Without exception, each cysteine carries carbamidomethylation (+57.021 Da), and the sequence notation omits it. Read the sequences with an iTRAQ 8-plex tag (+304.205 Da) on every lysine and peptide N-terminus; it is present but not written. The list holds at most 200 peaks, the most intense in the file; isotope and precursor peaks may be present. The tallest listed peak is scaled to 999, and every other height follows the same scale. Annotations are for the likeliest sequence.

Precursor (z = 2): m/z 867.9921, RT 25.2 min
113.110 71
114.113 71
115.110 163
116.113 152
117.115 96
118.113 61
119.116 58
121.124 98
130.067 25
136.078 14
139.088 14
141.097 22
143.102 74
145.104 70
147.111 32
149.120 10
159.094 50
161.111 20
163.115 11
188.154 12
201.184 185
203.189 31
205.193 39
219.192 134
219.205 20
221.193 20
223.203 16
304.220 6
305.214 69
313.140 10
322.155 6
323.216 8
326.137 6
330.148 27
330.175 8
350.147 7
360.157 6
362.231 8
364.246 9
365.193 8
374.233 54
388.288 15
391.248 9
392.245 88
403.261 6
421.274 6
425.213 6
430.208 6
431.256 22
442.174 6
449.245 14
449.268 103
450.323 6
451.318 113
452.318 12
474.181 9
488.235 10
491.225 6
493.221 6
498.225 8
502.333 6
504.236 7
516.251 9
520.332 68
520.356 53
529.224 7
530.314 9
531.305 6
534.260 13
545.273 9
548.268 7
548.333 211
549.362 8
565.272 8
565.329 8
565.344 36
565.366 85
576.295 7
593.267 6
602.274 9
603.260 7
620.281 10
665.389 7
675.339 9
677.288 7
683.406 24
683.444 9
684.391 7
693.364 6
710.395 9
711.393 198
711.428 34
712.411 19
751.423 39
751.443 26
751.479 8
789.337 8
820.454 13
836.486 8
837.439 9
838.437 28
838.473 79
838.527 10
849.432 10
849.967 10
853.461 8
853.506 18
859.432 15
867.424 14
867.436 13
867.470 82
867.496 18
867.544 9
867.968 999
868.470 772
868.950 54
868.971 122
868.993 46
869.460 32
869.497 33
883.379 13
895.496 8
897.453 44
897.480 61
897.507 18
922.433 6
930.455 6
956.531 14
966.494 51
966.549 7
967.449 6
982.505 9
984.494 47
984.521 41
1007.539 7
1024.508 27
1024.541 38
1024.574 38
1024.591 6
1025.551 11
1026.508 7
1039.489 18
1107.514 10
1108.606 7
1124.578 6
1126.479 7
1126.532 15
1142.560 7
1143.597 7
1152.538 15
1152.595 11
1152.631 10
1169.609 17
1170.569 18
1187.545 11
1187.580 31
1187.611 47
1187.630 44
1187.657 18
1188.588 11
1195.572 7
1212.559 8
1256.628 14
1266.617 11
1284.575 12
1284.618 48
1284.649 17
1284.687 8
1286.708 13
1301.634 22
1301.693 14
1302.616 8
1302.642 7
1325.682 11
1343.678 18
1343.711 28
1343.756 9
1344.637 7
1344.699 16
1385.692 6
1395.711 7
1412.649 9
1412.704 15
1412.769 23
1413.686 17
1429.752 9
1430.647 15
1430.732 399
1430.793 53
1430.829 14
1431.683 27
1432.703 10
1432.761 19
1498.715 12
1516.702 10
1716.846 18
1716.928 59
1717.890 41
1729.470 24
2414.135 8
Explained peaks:
- y1 +K, 451.318
- y2 +N, 565.366
- y3 +W, 751.443
- y4 +S, 838.473
- y5 +W, 1024.541
- y6 +Y, 1187.611
- y7 +V, 1286.708
- y8 +G, 1343.711
- b1 +S, 392.245
- b2 +G, 449.268
- b3 +V, 548.333
- b4 +Y, 711.393
- b5 +W, 897.480
- b6 +S, 984.521
- b7 +W, 1170.569
- b8 +N, 1284.618
- y4-H2O, 820.454
- y5-NH3, 1007.539
- y6-H2O, 1169.609
- y8-H2O, 1325.682
- b2-H2O, 431.256
- b6-H2O, 966.494
- b7-H2O, 1152.595
- b8-H2O, 1266.617
- a1, 364.246
- a2, 421.274
- a3, 520.332
- a4, 683.406
- imm Y, 136.078
- imm W, 159.094
- tag ion, 305.214
- reporter ion, 113.110
- reporter ion, 114.113
- reporter ion, 115.110
- reporter ion, 116.113
- reporter ion, 117.115
- reporter ion, 118.113
- reporter ion, 119.116
- y1 isotope, 452.318
- y5 isotope, 1025.551
Top candidate: SGVYWSWNK
Estimated confidence: 99%
Elemental formula: C68[13C]14H119N19[15N]2O20
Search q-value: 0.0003
Precursor neutral mass: 1733.970 Da

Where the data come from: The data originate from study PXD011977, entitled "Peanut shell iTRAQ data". The sample was taken from Arachis hypogaea. Conditions of this sample: run type: fraction series; material: shell; extract: high-pH reversed-phase peptide fraction; itraq channels: mixed treatment conditions. Digestion enzyme: trypsin. Acquisition instrument: TripleTOF 5600.